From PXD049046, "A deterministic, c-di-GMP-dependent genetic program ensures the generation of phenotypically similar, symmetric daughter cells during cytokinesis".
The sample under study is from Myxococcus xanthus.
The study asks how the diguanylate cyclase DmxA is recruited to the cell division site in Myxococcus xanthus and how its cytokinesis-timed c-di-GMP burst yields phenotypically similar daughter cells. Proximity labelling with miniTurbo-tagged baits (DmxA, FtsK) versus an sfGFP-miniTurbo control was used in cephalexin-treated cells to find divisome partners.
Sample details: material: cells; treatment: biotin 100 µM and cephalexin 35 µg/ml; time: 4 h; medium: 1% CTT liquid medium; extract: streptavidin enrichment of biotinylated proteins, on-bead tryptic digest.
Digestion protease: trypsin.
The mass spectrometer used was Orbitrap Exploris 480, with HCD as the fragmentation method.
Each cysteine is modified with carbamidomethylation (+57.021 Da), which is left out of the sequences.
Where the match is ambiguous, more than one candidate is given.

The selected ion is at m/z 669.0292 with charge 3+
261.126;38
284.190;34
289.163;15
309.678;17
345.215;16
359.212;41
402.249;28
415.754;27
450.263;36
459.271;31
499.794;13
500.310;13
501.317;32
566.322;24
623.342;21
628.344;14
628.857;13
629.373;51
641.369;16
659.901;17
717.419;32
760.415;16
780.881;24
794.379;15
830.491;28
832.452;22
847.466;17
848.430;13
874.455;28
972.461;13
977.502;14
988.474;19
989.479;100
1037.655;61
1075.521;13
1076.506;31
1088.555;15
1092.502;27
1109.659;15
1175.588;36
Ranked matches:
  NHRLPVISVDNMQVINR (0.99)
PTMs: none
Molecular formula: C85H145N29O25S
Calculated monoisotopic mass: 2004.0687 Da
Mass error: -1.5 ppm
Bond coverage: 11 of 16
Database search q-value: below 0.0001
Precursor neutral mass: 2004.066 Da
Order not shown by the fragments: N1-P5, N16-R17
Fragment annotation: 289.163 (y2) | 402.249 (y3) | 501.317 (y4) | 629.373 (y5) | 760.415 (y6) | 874.455 (y7) | 989.479 (y8) | 1088.555 (y9) | 1175.588 (y10) | 309.678 (b5++) | 717.419 (b6) | 359.212 (b6++) | 830.491 (b7) | 415.754 (b7++) | 459.271 (b8++) | 566.322 (b10++) | 623.342 (b11++) | 972.461 (y8-NH3) | 450.263 (b8-H2O++) | 499.794 (b9-H2O++)